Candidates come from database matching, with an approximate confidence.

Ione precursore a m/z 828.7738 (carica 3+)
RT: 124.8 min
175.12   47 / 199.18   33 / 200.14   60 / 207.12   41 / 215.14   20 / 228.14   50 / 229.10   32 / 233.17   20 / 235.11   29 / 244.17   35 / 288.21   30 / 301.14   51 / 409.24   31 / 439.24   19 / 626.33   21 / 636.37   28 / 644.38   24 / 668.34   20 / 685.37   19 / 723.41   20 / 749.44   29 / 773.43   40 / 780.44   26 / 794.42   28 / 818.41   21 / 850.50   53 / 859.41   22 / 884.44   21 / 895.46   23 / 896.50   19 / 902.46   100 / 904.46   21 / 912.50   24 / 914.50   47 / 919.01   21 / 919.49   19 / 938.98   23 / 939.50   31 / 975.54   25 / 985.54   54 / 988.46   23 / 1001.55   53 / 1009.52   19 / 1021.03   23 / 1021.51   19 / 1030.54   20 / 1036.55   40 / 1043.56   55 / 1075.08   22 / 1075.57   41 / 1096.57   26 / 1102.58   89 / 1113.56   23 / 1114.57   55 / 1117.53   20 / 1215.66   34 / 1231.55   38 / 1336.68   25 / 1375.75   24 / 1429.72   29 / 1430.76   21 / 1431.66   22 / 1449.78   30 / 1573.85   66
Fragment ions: y1 = 175.12, b2 = 229.10, y2 = 288.21, b4 = 439.24, y5 = 644.38, b6-NH3 = 668.34, b6 = 685.37, y6 = 773.43, y7-H2O = 884.44, b8-NH3 = 895.46, y7 = 902.46, b8 = 912.50, y8 = 1001.55, b9-NH3 = 1009.52, y9 = 1102.58, y10 = 1215.66
First choice: NNPLFVNLNNELTVEEQVEIR
Confidence: 0.99
PTMs: none
Formula: C108H174N30O37
Mass error: +13.7 ppm
Intensity explained: 28%
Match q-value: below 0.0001
Source protein: Nucleolar protein 6 (NOL6, Q9H6R4)
Neutral mass: 2483.300 Da
Probable co-eluting peptide: GGWVYVLHPTPELWTLNLPHR (3+), giving y5 = 636.37, y7 = 850.50, b12 = 1336.68, y13 = 1573.85

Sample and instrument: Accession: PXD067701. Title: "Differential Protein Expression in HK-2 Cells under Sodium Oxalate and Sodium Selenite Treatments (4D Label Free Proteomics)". Sample: Homo sapiens. Experimental condition: strain: HK-2; material: cells. Digest: trypsin. Recorded with HCD fragmentation (instrument: Q Exactive).